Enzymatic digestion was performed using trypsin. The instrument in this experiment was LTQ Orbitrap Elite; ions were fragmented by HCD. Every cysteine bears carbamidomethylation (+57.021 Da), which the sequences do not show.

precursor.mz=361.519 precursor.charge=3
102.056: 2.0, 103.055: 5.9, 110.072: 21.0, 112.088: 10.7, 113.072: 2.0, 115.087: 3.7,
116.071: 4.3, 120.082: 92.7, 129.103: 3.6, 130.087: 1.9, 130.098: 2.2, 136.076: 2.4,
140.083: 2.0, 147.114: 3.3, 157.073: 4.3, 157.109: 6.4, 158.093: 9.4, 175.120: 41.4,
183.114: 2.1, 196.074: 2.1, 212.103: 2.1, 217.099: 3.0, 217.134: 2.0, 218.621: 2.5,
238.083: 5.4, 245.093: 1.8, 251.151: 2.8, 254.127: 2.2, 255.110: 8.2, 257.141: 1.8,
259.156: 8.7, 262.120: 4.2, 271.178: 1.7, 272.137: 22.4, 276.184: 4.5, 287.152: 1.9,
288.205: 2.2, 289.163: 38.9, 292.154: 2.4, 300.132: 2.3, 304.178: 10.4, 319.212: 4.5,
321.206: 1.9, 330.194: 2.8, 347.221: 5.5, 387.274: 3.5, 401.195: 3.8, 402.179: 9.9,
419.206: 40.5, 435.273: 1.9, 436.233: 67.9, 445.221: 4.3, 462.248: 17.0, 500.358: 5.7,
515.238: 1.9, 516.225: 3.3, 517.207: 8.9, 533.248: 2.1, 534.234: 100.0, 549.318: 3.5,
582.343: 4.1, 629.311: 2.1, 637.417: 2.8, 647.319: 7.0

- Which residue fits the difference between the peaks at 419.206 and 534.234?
  gap=115.028; residue=aspartate (D); residue mass=115.027

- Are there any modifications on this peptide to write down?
  The answer is no.

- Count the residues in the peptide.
  Length: 8 residues.

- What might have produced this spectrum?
  RFDDLFNR (firm, 99%)

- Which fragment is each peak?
  b4 = 534.23, imm(F) = 120.08, y3 = 436.23, y1 = 175.12, b3 = 419.21, y2 = 289.16, y2-NH3 = 272.14, imm(R-NH3) = 112.09, b2 = 304.18, b3-NH3 = 402.18, y1-NH3 = 158.09, b4-NH3 = 517.21, b5 = 647.32, y1-H2O = 157.11, a2 = 276.18, int FN = 262.12, b3-H2O = 401.20, y4 = 549.32, b4-H2O = 516.23, y3++ = 218.62, b5-H2O = 629.31, b2-NH3 = 287.15

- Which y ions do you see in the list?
  y1, y2, y3 and y4.

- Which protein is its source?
  37 kDa cell surface protein (CSP37, P53707), residues 313 to 320 (shared; other genes: 1).